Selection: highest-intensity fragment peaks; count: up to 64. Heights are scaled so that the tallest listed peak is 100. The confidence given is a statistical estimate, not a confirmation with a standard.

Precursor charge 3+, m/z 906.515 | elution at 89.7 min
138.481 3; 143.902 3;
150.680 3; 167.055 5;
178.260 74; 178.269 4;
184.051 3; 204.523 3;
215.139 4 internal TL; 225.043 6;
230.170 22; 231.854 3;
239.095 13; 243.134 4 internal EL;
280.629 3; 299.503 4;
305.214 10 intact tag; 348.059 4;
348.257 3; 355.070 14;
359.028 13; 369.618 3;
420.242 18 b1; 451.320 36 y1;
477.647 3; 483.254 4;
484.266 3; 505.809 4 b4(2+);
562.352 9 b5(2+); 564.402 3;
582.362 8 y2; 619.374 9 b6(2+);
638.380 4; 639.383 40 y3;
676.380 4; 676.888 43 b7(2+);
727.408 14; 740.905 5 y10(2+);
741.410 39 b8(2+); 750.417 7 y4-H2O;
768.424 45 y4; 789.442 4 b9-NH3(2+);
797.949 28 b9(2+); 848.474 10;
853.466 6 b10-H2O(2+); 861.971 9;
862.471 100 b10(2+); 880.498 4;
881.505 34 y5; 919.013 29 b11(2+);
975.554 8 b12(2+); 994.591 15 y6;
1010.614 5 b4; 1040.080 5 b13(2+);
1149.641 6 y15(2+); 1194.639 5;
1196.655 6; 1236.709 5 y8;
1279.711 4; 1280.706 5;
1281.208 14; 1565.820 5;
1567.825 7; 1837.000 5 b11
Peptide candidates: {"(tmtpro)-DGK(tmtpro)TLNDELEIIEGMK(tmtpro)": 0.99}
Formula: C100[13C]21H204N22[15N]6O38S | Source protein: 60 kDa heat shock protein, mitochondrial (Hspd1, P63038) | Protein positions: 203-218 | Species: Mus musculus | Order not fixed by the main ion series: G2-T4

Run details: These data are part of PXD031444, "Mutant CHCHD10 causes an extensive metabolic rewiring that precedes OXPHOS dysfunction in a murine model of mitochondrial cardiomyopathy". organism=Mus musculus. Experimental condition: material: heart. The peptides come from proteins digested with trypsin. Setup: Orbitrap Fusion Lumos, HCD.